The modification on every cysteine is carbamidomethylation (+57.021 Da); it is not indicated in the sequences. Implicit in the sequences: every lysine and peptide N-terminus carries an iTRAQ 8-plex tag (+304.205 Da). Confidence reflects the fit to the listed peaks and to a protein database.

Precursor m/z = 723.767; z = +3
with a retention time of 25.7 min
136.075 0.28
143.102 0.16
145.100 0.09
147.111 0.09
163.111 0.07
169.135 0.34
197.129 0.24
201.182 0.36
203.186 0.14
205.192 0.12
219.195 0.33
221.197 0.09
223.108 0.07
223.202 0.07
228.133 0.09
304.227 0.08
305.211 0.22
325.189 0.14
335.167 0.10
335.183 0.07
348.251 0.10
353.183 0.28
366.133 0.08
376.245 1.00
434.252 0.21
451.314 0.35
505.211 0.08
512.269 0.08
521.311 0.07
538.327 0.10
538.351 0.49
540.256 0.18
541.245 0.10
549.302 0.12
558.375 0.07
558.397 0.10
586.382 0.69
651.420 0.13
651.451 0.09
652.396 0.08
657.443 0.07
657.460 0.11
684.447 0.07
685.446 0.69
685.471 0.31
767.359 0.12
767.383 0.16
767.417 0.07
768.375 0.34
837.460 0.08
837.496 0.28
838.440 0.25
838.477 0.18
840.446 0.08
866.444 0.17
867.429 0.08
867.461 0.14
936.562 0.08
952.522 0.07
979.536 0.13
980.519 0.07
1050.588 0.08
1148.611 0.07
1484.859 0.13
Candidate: APLVPPGTPVVN[Deamidated]ALSK
Chance of being right: 85%
Close rivals: none of these (15%)
PTMs: deamidation on N12 | Calculated monoisotopic mass: 2168.3030 Da | Intensity explained: 40% | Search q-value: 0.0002
Fragment matches:
136.075 0.28 unknown
143.102 0.16 unknown
145.100 0.09 unknown
147.111 0.09 unknown
163.111 0.07 unknown
169.135 0.34 unknown
197.129 0.24 unknown
201.182 0.36 unknown
203.186 0.14 unknown
205.192 0.12 unknown
219.195 0.33 unknown
221.197 0.09 unknown
223.108 0.07 unknown
223.202 0.07 unknown
228.133 0.09 unknown
304.227 0.08 unknown
305.211 0.22 cleaved tag
325.189 0.14 unknown
335.167 0.10 unknown
335.183 0.07 unknown
348.251 0.10 a1+
353.183 0.28 unknown
366.133 0.08 unknown
376.245 1.00 b1+
434.252 0.21 unknown
451.314 0.35 y1+
505.211 0.08 unknown
512.269 0.08 unknown
521.311 0.07 y2-NH3+
538.327 0.10 unknown
538.351 0.49 y2+
540.256 0.18 unknown
541.245 0.10 unknown
549.302 0.12 internal-PPGTPV
558.375 0.07 unknown
558.397 0.10 a3+
586.382 0.69 b3+
651.420 0.13 y3+
651.451 0.09 unknown
652.396 0.08 unknown
657.443 0.07 unknown
657.460 0.11 a4+
684.447 0.07 unknown
685.446 0.69 b4+
685.471 0.31 unknown
767.359 0.12 unknown
767.383 0.16 unknown
767.417 0.07 unknown
768.375 0.34 unknown
837.460 0.08 unknown
837.496 0.28 y5+
838.440 0.25 unknown
838.477 0.18 unknown
840.446 0.08 unknown
866.444 0.17 unknown
867.429 0.08 unknown
867.461 0.14 unknown
936.562 0.08 y6+
952.522 0.07 unknown
979.536 0.13 unknown
980.519 0.07 unknown
1050.588 0.08 unknown
1148.611 0.07 unknown
1484.859 0.13 y12+

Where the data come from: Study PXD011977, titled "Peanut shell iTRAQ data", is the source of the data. Source species: Arachis hypogaea. Experimental condition: run type: fraction series; material: shell; extract: high-pH reversed-phase peptide fraction; itraq channels: mixed treatment conditions. Enzymatic digestion was performed using trypsin. The instrument used was TripleTOF 5600.